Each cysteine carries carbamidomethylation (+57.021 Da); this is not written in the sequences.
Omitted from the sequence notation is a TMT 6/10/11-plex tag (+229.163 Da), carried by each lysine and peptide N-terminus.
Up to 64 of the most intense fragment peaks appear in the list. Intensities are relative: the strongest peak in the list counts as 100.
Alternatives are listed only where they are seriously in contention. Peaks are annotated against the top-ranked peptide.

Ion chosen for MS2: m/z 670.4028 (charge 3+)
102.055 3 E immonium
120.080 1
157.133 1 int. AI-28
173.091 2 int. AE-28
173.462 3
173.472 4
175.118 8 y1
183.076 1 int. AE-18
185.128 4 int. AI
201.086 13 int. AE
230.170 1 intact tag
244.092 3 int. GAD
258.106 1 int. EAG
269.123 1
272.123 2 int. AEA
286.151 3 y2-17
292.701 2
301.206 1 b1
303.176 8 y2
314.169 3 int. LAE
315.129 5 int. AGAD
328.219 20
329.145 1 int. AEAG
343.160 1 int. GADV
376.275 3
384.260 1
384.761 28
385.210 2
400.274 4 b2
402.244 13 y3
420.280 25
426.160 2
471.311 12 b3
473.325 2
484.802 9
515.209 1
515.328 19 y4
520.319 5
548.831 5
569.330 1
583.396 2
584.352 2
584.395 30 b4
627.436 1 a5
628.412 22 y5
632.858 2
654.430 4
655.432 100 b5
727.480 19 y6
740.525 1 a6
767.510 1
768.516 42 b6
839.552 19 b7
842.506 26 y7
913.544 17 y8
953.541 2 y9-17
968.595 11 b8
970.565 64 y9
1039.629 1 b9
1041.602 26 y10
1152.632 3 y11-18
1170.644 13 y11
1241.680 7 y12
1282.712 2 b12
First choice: AVAIALAEAGADVLLVQR
P(correct): 99%
Modified residues: only the fixed ones | Elemental formula: C87[13C]4H158N23[15N]O26 | Calculated mass: 2008.1884 Da | Share of listed intensity explained: 80% | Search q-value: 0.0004 | From protein: 2-deoxy-D-gluconate 3-dehydrogenase-like protein (CTHT_0011470, G0S0W4) | Protein's organism: Chaetomium thermophilum

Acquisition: The sample material stems from Thermochaetoides thermophila. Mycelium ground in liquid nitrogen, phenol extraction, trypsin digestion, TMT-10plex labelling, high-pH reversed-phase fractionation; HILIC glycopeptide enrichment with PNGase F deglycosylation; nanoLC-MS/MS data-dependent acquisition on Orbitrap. Recorded for this sample: strain: CGMCC 3.17990; material: mycelium; medium: CCM medium; time: 3 days growth; temperature: 30, 50 and 55 °C mixed in one TMT set; fraction: 2. Enzyme used for proteolysis: trypsin. Note that the data were acquired on Q Exactive Plus with HCD fragmentation.